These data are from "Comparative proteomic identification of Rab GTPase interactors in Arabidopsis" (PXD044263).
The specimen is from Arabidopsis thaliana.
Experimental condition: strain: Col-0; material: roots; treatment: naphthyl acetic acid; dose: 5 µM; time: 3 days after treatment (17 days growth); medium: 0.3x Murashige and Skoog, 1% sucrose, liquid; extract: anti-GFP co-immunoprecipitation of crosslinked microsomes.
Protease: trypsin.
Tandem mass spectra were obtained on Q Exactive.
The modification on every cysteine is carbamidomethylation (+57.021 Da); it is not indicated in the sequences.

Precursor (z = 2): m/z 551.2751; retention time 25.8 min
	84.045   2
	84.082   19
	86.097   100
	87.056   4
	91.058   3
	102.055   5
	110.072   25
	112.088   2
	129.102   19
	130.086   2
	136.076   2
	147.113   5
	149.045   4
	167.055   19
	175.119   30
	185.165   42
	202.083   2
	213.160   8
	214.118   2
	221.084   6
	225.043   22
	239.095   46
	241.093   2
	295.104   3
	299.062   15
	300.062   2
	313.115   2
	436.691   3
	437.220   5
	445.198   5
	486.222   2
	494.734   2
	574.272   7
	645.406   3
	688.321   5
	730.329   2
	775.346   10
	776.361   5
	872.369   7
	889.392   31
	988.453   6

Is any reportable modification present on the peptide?
No reportable modification.

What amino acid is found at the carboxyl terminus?
R, arginine.

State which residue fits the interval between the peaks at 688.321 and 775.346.
Observed difference: 87.025. Matching residue: serine (S). Residue mass: 87.032.

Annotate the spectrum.
Imm-L/I (86.097), Imm-N (87.056), Imm-H (110.072), Imm-R-NH3 (112.088), y1 (175.119), a2 (185.165), int. NS (202.083), b2 (213.160), int. VN (214.118), y7-NH3++ (436.691), y3 (437.220), y7++ (445.198), y8-NH3++ (486.222), y8++ (494.734), y4 (574.272), y5 (688.321), y6 (775.346), y7-NH3 (872.369), y7 (889.392), y8 (988.453)

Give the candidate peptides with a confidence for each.
  IVNSNHFDR (0.99)

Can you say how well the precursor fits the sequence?
We calculate m/z 551.2754, so the error is -0.6 ppm.